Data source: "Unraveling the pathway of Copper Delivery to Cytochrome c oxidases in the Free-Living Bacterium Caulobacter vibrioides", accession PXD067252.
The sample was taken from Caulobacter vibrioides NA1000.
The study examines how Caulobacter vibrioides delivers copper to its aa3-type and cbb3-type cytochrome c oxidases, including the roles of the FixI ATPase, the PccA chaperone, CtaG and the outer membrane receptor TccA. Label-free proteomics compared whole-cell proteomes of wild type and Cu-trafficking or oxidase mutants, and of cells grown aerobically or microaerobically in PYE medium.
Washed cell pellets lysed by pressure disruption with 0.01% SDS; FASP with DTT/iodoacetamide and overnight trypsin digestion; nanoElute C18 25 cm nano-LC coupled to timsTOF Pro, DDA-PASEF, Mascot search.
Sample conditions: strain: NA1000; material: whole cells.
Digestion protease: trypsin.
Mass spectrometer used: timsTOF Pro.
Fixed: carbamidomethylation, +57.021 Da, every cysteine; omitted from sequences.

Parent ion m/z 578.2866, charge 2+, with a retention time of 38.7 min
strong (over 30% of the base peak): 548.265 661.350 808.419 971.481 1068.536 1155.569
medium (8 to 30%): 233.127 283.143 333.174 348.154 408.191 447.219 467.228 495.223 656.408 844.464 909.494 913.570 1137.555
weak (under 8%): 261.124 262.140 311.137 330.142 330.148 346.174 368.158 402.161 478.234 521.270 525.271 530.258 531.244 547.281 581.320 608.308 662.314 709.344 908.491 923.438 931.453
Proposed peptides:
1) SPYFITNADK - 0.99
Mods: none; Chemical formula: C53H78N12O17; Precursor mass error: -1.9 ppm; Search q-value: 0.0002; Protein match: Chaperonin GroEL (groEL, B8H163); Position in protein: 201-210; Species: Caulobacter vibrioides; Cleavage: one end was not made by the enzyme
Ions assigned:
  262.140 y2
  333.174 y3
  447.219 y4
  548.265 y5
  661.350 y6
  808.419 y7
  971.481 y8
  1068.536 y9
  348.154 b3
  495.223 b4
  608.308 b5
  530.258 y5-H2O
  531.244 y5-NH3
  330.142 b3-H2O
  467.228 a4
  1155.569 prec
  233.127 int PY-CO
  261.124 int PY
  283.143 int YF-CO
  311.137 int YF
  402.161 int TNAD
  408.191 int PYF
  525.271 int YFIT